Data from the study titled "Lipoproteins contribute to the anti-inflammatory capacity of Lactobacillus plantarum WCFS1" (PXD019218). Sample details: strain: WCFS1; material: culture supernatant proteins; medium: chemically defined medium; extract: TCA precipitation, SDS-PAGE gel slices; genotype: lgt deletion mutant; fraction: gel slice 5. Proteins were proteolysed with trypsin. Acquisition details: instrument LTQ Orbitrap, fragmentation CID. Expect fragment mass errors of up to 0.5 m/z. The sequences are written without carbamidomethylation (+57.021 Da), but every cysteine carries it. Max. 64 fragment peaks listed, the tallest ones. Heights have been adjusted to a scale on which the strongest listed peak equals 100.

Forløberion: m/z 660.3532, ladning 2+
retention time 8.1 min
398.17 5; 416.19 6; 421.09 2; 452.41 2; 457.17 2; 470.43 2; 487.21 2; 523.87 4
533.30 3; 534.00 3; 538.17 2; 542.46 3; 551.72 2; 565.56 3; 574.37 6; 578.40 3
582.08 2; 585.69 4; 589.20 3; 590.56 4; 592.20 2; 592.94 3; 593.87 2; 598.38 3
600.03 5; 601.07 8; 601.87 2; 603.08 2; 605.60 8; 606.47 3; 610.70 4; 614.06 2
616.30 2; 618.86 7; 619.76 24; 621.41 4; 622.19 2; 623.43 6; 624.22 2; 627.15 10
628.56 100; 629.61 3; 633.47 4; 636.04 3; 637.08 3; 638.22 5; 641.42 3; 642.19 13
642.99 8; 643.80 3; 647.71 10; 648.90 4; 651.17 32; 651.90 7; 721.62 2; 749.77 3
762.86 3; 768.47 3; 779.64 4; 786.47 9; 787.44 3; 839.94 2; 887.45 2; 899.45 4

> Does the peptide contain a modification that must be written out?
Yep: oxidation on M4.

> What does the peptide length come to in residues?
Residue count: 13.

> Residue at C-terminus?
Lysine, symbol K.

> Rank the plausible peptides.
ATTM[Oxidation]IKGNAPTAK (prob. 99%)

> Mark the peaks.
{"416.19": "y4", "421.09": "b4", "487.21": "y5", "601.07": "y6", "651.17": "p-18^2+", "786.47": "y8", "787.44": "y8 iso1", "887.45": "b9-17", "899.45": "y9"}

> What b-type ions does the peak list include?
b4.

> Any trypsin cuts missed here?
Yes; the enzyme missed 1, after K6.